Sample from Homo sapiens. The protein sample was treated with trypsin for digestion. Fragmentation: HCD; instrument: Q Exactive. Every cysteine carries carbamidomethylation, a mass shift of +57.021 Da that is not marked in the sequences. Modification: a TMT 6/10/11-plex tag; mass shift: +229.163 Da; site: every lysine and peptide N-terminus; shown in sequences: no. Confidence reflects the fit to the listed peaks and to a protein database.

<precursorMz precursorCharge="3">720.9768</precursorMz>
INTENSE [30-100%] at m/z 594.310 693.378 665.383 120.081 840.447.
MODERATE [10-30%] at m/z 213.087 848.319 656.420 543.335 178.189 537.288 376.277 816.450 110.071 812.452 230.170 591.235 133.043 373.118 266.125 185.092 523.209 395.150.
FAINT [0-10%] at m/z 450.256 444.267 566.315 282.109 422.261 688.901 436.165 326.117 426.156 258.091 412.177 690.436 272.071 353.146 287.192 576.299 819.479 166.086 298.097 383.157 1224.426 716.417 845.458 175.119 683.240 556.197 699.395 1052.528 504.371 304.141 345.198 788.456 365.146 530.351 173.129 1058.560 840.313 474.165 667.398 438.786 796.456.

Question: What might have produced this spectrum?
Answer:
1) GYSGVFPDCTPCHQCF, probability 99%

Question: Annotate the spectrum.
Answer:
166.086,y1
326.117,y2
591.235,y4
848.319,y6
1224.426,y9
287.192,b1
450.256,b2
537.288,b3
594.310,b4
693.378,b5
840.447,b6
1052.528,b8
436.165,y3-H2O
576.299,b4-H2O
422.261,a2
566.315,a4
665.383,a5
812.452,a6
185.092,internal PD-CO
213.087,internal PD
258.091,internal PC
266.125,internal HQ
298.097,internal CH
373.118,internal PDC
395.150,internal PCH
426.156,internal CHQ
474.165,internal PDCT
523.209,internal PCHQ
683.240,internal PCHQC
110.071,imm H
120.081,imm F
133.043,imm C(cam)
230.170,intact tag

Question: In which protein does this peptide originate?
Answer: Laminin subunit beta-1 (LAMB1, P07942), residues 1168 to 1183.

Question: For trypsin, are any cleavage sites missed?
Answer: None.

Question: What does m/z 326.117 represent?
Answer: At m/z 326.117: y2, corresponding to the last 2 residues (CF), charge 1+.

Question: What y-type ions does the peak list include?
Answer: y1, y2, y4, y6 and y9.